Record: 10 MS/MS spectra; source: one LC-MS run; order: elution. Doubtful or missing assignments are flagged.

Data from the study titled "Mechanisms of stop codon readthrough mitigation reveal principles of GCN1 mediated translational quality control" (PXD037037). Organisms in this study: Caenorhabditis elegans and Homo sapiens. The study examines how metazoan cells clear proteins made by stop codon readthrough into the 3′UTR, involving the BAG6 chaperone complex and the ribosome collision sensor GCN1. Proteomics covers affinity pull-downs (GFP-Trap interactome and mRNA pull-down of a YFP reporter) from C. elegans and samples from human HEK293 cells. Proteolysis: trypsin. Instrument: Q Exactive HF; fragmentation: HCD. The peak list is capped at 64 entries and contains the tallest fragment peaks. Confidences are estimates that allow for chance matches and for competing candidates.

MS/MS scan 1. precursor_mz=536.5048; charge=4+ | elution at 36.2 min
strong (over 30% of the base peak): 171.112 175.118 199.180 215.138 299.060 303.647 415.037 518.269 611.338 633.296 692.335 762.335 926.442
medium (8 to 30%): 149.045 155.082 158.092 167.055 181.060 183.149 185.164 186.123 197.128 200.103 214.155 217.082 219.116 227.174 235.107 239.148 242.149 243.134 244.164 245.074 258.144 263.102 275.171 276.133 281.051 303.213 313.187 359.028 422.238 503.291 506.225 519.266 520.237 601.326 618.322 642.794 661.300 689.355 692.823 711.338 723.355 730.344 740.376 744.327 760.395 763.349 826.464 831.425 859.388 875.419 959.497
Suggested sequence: LEDFRVDPPM(ox)GEEGNHKR at M+1
Probability correct: 90%
Bond coverage: 8 of 17
Organism: Homo sapiens
Fragment matches: 158.092 -> y(1)-NH3, 175.118 -> y(1), 215.138 -> a(2), 243.134 -> b(2), 303.213 -> y(2), 518.269 -> internal-DFRV, 611.338 -> y(5), 723.355 -> y(6)-NH3, 740.376 -> y(6), 760.395 -> b(6), 875.419 -> b(7), 926.442 -> y(8)

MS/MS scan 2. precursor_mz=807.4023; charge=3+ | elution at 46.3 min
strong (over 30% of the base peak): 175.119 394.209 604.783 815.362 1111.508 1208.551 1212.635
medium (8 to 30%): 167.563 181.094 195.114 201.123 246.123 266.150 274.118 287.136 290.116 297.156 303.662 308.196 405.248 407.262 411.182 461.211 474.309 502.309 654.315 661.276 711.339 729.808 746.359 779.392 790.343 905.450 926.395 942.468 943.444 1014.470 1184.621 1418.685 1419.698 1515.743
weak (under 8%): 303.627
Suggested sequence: GPK(cam)GEGAGPPPPLPPAQPGAEGGGDR
Probability correct: 35%
Other contenders: none of these, probability 65%
Fragment matches: 175.119 -> y(1), 195.114 -> internal-PP, 266.150 -> internal-PPA, 297.156 -> internal-PAQ, 308.196 -> internal-PPL, 394.209 -> internal-PPAQ, 405.248 -> internal-PPPL, 461.211 -> y(5), 604.783 -> y(13)++, 654.315 -> b(7), 711.339 -> b(8), 815.362 -> y(9), 905.450 -> b(10), 926.395 -> y(10)-NH3, 1014.470 -> y(11), 1111.508 -> y(12), 1208.551 -> y(13), 1212.635 -> b(13), 1418.685 -> y(15), 1515.743 -> y(16)

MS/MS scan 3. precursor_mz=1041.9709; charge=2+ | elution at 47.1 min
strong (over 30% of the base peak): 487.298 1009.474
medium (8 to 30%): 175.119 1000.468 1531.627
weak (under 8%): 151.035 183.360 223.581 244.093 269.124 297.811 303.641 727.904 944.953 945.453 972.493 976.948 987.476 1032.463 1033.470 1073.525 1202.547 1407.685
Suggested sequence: EREMVATQQEMM(ox)DAQLR at M+1
Probability correct: 45%
Other contenders: EREMVATQQEM(ox)MDAQLR at M+1, probability 45%
Same sequence; the site is what is uncertain.
Organism: Homo sapiens
Fragment matches under the best match: 175.119 -> y(1), 269.124 -> b(2)-NH3, 487.298 -> y(4), 944.953 -> y(16)-CH4SO++, 945.453 -> b(8), 976.948 -> y(16)++, 1009.474 -> precursor-CH4SO++, 1032.463 -> precursor-H2O++, 1073.525 -> b(9), 1202.547 -> b(10)

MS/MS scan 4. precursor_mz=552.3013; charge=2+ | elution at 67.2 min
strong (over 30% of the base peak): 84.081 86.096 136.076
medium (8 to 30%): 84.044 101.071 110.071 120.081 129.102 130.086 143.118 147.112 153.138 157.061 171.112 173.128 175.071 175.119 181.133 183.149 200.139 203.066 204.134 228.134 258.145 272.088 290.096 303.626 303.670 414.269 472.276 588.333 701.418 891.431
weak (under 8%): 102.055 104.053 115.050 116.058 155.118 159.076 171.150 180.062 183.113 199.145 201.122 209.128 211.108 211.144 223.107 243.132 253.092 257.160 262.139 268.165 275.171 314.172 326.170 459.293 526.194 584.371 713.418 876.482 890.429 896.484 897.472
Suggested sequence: SDSILEAIQK
Probability correct: 99%
Bond coverage: 7 of 9
Organism: Homo sapiens
Cleavage: one end was not made by the enzyme
Fragment matches: 84.044 -> immonium E-H2O, 84.081 -> immonium K-NH3, 86.096 -> immonium L/I, 101.071 -> immonium Q, 102.055 -> immonium E, 129.102 -> y(1)-H2O, 130.086 -> y(1)-NH3, 147.112 -> y(1), 175.071 -> a(2), 203.066 -> b(2), 257.160 -> y(2)-H2O, 258.145 -> y(2)-NH3, 272.088 -> b(3)-H2O, 275.171 -> y(2), 290.096 -> b(3), 314.172 -> internal-LEA, 459.293 -> y(4), 588.333 -> y(5), 701.418 -> y(6)

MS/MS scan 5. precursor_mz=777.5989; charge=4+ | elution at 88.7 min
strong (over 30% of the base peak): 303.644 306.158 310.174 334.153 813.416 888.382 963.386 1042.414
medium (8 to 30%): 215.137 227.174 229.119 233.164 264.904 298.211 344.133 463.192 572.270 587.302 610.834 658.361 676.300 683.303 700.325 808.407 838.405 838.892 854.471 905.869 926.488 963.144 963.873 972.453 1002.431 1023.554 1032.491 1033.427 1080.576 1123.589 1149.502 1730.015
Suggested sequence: DGLSDERGRDDC(cam)GTFEDTGPLLQFDYK at M+1
Probability correct: 90%
Bond coverage: 9 of 26
Organism: Homo sapiens
Fragment matches: 310.174 -> y(2), 572.270 -> y(4), 683.303 -> y(5)-NH3, 700.325 -> y(5), 813.416 -> y(6), 905.869 -> b(16)++, 926.488 -> y(7), 963.386 -> b(17)++, 1023.554 -> y(8), 1033.427 -> b(19)-H2O++, 1042.414 -> b(19)++, 1080.576 -> y(9)

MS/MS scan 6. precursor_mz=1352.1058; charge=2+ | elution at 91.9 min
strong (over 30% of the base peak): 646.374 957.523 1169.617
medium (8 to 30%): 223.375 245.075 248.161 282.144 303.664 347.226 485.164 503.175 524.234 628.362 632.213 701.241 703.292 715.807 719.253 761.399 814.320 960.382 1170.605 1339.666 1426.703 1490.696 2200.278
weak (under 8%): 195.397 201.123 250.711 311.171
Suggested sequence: QFDEESLESFSSM(ox)PDPVDPTTVTK at M+1
Probability correct: 90%
Bond coverage: 7 of 23
Organism: Homo sapiens
Fragment matches: 201.123 -> internal-SL, 245.075 -> internal-DE, 248.161 -> y(2), 347.226 -> y(3), 503.175 -> b(4)-NH3, 524.234 -> internal-PDPVD, 628.362 -> y(6)-H2O, 632.213 -> b(5)-NH3, 646.374 -> y(6), 719.253 -> b(6)-NH3, 761.399 -> y(7), 957.523 -> y(9), 960.382 -> b(8)-H2O, 1169.617 -> y(11), 1339.666 -> y(13)-CH4SO, 1426.703 -> y(14)-CH4SO, 1490.696 -> y(14)

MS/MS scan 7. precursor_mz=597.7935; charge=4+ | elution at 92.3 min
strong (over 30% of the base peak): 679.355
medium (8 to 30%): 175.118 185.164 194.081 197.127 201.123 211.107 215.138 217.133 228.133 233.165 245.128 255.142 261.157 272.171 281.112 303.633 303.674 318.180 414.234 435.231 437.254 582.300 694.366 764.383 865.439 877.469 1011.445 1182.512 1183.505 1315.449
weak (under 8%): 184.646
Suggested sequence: VQYSESNHLHVDLWPFYPR at M+1
Probability correct: 90%
Bond coverage: 7 of 18
Organism: Homo sapiens
Fragment matches: 175.118 -> y(1), 211.107 -> b(2)-NH3, 217.133 -> internal-PF-CO, 228.133 -> b(2), 245.128 -> internal-PF, 255.142 -> y(2)-NH3, 272.171 -> y(2), 435.231 -> y(3), 582.300 -> y(4), 679.355 -> y(5), 865.439 -> y(6)

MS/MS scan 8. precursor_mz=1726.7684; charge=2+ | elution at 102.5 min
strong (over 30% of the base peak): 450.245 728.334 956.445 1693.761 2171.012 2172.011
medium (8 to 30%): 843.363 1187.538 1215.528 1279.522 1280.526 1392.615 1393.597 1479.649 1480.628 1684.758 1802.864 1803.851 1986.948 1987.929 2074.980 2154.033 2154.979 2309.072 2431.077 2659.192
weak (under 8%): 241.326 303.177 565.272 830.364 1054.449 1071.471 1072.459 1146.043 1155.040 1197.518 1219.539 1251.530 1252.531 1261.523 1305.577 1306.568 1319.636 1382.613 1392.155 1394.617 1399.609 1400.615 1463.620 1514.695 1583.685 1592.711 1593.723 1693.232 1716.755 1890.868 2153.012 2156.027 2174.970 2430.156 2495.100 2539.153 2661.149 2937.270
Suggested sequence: SAAEM(ox)YGSVTEHPSPSPLLSSSFDLDYDFQR at M+3
Probability correct: 90%
Bond coverage: 14 of 30
Organism: Homo sapiens
Fragment matches: 303.177 -> y(2), 450.245 -> y(3), 565.272 -> y(4), 728.334 -> y(5), 843.363 -> y(6), 956.445 -> y(7), 1054.449 -> y(8)-NH3, 1071.471 -> y(8), 1146.043 -> y(20)-NH3++, 1215.528 -> b(12)-CH4SO, 1251.530 -> a(12), 1252.531 -> a(12) M+1, 1261.523 -> b(12)-H2O, 1279.522 -> b(12), 1280.526 -> b(12) M+1, 1305.577 -> y(10), 1392.615 -> y(11), 1399.609 -> b(14)-CH4SO, 1400.615 -> b(14)-CH4SO M+1, 1463.620 -> b(14), 1479.649 -> y(12), 1583.685 -> b(16)-CH4SO, 1592.711 -> y(13), 1593.723 -> y(13) M+1, 1716.755 -> precursor-NH3++, 1802.864 -> y(15), 1986.948 -> y(17), 2153.012 -> y(19)-H2O, 2154.033 -> y(19)-H2O M+1, 2171.012 -> y(19), 2172.011 -> y(19) M+1

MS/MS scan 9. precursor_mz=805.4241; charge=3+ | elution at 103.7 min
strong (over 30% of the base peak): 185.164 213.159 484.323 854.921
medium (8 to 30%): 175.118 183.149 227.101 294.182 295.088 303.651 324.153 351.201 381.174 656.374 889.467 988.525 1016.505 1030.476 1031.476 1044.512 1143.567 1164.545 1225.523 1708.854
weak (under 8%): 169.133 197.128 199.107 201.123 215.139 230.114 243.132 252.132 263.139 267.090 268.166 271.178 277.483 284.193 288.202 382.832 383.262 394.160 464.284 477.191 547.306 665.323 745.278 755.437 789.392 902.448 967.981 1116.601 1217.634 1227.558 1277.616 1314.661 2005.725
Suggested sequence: LVLGPPEPPFSHVC(cam)Q(deam)VGDPVLR
Probability correct: 99%
Bond coverage: 11 of 21
Organism: Homo sapiens
Fragment matches: 169.133 -> internal-PV-CO, 175.118 -> y(1), 185.164 -> a(2), 197.128 -> internal-PV, 199.107 -> internal-PE-CO, 213.159 -> b(2), 227.101 -> internal-PE, 252.132 -> internal-GPP, 268.166 -> internal-LGP, 271.178 -> y(2)-NH3, 288.202 -> y(2), 324.153 -> internal-PPE, 381.174 -> internal-GPPE, 383.262 -> b(4), 484.323 -> y(4), 656.374 -> y(6), 665.323 -> internal-PPEPPF, 755.437 -> y(7), 854.921 -> y(15)++, 967.981 -> y(17)++, 1016.505 -> y(18)++, 1044.512 -> y(9), 1116.601 -> b(11)-H2O, 1143.567 -> y(10), 1708.854 -> y(15)

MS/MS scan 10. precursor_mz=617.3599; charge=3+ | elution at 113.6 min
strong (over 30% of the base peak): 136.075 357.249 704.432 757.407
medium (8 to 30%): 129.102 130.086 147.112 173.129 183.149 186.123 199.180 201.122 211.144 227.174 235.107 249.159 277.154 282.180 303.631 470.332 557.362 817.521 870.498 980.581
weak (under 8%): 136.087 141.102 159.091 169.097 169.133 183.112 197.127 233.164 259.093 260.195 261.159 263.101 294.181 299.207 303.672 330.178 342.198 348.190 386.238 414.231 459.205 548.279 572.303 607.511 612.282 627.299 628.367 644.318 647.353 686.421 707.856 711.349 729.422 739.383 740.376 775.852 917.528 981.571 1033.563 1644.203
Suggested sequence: IK(cam)SLEEIYLFSLPIK
Probability correct: 70%
Other contenders: (cam)-IKSLEEIYLFSLPIK, probability 5%; none of these, probability 25%
Same sequence; the site is what is uncertain.
Fragment matches under the best match: 129.102 -> y(1)-H2O, 130.086 -> y(1)-NH3, 136.075 -> immonium Y, 141.102 -> b(2)-H2O++, 147.112 -> y(1), 173.129 -> internal-SL-CO, 183.112 -> internal-SL-H2O, 183.149 -> internal-LP-CO, 201.122 -> internal-SL, 211.144 -> internal-LP, 233.164 -> internal-LF-CO, 235.107 -> internal-FS, 249.159 -> internal-IY-CO, 259.093 -> internal-EE, 260.195 -> y(2), 261.159 -> internal-LF, 277.154 -> internal-IY, 282.180 -> b(2)-NH3, 299.207 -> b(2), 330.178 -> internal-LFS-H2O, 348.190 -> internal-LFS, 357.249 -> y(3), 386.238 -> b(3), 459.205 -> internal-SLEE, 470.332 -> y(4), 557.362 -> y(5), 628.367 -> b(5), 647.353 -> b(10)++, 686.421 -> y(6)-H2O, 704.432 -> y(6), 740.376 -> b(6)-NH3, 757.407 -> b(6), 817.521 -> y(7), 870.498 -> b(7), 980.581 -> y(8), 1033.563 -> b(8)